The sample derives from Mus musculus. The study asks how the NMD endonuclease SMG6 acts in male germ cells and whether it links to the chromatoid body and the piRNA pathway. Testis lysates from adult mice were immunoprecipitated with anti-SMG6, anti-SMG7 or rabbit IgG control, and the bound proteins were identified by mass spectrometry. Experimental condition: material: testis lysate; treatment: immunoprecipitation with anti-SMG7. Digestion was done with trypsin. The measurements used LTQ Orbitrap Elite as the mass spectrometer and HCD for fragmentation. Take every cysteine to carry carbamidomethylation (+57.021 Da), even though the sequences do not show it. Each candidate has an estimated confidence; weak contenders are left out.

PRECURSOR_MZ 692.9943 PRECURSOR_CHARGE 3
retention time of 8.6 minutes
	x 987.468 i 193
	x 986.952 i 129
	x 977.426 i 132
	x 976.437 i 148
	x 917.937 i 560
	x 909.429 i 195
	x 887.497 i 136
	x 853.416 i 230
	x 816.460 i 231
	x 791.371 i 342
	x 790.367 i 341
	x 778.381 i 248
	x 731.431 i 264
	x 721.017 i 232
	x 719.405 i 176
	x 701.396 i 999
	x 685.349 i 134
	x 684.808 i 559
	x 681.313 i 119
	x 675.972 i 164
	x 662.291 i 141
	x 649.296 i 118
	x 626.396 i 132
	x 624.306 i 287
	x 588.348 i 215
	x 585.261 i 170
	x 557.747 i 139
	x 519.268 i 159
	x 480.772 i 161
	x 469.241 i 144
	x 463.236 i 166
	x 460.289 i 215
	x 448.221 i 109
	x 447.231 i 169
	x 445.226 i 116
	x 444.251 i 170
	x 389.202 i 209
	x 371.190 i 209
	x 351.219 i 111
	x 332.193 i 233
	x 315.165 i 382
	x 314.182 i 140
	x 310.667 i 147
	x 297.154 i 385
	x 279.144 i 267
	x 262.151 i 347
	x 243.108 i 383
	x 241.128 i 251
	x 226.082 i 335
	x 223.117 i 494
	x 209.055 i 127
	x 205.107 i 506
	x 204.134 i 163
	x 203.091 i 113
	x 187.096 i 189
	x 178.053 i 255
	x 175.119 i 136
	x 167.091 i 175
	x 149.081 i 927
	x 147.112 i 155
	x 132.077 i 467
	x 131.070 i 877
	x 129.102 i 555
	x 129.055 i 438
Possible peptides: {"NQENFRDGNDADIQKQGK": "99%"}
Theoretical neutral mass: 2075.9621 Da
Precursor error: -0.5 ppm
Explained intensity: 26%
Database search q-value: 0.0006
Species: Mus musculus
Measured neutral mass: 2075.961 Da
Residues the ladder does not order: N1-Q2, N4-D10
Labelled peaks: 129.102 [y1-H2O], 147.112 [y1], 204.134 [y2], 226.082 [b2-NH3], 243.108 [b2], 314.182 [y3-H2O], 315.165 [y3-NH3], 332.193 [y3], 351.219 [y6^2], 444.251 [y8^2], 460.289 [y4], 588.348 [y5], 816.460 [y7], 853.416 [y15^2], 887.497 [y8], 909.429 [y16-NH3^2], 917.937 [y16^2]